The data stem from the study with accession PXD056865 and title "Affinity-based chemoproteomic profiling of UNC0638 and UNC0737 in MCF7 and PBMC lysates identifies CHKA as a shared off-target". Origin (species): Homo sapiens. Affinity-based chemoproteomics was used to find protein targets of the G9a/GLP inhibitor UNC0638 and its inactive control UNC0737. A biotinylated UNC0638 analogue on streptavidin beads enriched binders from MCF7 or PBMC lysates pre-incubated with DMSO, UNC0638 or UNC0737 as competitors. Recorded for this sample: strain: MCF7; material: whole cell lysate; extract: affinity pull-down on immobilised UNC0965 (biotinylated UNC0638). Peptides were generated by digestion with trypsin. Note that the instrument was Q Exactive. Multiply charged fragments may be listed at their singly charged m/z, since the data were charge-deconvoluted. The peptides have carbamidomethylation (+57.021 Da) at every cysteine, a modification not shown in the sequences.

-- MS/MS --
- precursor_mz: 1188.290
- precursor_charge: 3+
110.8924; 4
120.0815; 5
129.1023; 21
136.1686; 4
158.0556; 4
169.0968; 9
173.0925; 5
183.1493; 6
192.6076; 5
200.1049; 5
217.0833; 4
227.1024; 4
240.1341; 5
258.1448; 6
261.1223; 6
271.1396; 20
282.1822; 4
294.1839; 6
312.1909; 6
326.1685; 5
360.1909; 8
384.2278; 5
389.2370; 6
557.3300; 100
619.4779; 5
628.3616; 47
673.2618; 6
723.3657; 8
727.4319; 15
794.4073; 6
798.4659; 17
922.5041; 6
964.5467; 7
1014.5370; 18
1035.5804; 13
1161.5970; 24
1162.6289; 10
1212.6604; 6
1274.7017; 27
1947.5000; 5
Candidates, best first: {"LKPYVSYLAPESEETPLTAAQLFSEAVAPAIEK": 0.90}
Mods: none
Theoretical neutral mass: 3561.8494 Da
Intensity explained: 81%
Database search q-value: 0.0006
Organism: Homo sapiens
Neutral mass: 3561.848 Da
Fragment matches: 557.3300 y5+, 628.3616 y6+, 1274.7017 y12+, 1161.5970 y11+, 129.1023 y1-H2O+, 271.1396 internal-AAQ, 1014.5370 y10+, 798.4659 y8+, 727.4319 y7+, 1035.5804 b9+, 169.0968 internal-AP, 723.3657 internal-PYVSYL, 360.1909 internal-PYV, 964.5467 b8+, 258.1448 y2-H2O+, 673.2618 internal-PESEET, 261.1223 internal-PY, 389.2370 y3+, 312.1909 internal-TPL, 240.1341 internal-APA, 120.0815 imm F, 173.0925 internal-TA, 227.1024 internal-PE